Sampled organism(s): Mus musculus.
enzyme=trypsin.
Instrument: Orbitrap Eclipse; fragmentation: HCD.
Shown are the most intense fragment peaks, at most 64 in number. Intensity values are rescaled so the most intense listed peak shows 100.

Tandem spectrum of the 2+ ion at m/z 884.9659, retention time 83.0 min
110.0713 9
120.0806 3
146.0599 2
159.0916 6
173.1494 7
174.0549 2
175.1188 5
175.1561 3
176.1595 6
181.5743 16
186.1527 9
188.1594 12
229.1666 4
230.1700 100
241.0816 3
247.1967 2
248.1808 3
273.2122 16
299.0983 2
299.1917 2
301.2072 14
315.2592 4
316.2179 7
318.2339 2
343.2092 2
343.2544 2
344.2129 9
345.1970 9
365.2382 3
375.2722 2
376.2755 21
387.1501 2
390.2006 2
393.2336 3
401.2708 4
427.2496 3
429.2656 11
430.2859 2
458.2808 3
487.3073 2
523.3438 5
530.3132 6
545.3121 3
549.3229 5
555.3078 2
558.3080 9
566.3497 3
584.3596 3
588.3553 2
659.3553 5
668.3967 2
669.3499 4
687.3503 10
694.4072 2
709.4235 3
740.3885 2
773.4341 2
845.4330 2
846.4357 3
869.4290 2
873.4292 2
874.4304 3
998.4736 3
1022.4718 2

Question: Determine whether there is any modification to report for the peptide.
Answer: Yes. The peptide carries the following: a TMT 6/10/11-plex tag on the N-terminus, oxidation to kynurenine on W10 and a TMT 6/10/11-plex tag on K11.

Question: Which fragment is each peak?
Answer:
imm(W) 159.0916
cleaved tag 230.1700
a1+ 273.2122
b1+ 301.2072
y1+ 376.2755
QEE internal 387.1501
a2+ 401.2708
b2+ 429.2656
a3+ 530.3132
y2-NH3+ 549.3229
b3+ 558.3080
y2+ 566.3497
a4+ 659.3553
b4+ 687.3503
y4+ 694.4072
a5+ 845.4330
b5+ 873.4292

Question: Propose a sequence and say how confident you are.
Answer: {"(tmt)-AQEEWTTGAW(kyn)K(tmt)": "very likely, 90%"}

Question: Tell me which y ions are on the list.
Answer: y1, y2 and y4.

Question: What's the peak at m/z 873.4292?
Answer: The signal at m/z 873.4292 is annotated b5+: the first 5 residues (AQEEW), charge 1+.

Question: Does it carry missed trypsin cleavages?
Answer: None present.

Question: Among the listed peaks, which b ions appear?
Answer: b1, b2, b3, b4 and b5.